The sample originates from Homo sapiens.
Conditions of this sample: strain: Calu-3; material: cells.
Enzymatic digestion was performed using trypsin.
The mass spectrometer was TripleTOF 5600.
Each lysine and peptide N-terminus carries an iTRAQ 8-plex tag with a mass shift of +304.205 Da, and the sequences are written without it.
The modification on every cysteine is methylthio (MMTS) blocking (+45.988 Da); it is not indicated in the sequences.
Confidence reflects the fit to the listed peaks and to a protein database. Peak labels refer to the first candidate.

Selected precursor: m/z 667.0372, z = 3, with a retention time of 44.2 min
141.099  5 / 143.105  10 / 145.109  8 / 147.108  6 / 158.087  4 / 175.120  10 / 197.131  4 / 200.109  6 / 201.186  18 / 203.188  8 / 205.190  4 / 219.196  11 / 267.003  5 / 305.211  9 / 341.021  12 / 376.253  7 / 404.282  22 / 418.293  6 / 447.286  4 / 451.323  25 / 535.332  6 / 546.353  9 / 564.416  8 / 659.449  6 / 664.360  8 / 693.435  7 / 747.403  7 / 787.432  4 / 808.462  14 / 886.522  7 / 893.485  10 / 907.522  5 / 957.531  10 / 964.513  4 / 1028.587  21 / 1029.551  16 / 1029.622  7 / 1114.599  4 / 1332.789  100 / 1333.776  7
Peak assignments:
m/z 451.32: y1
m/z 693.44: y3
m/z 808.46: y4
m/z 404.28: b1
m/z 535.33: b2
m/z 664.36: b3
m/z 893.49: b5
m/z 964.51: b6
m/z 747.40: b4-18
m/z 305.21: whole tag
Sequences that fit:
#1 VMETQAQVDELK, 99%
Backbone bonds with an ion: 8 of 11
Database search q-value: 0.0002
Source protein: Vesicle-associated membrane protein 7 (VAMP7, P51809)
Position in protein: 126-137
Species: Homo sapiens
Observed mass: 1998.090 Da
Stretches of unproven order: T4-Q5, Q7-V8, E10-L11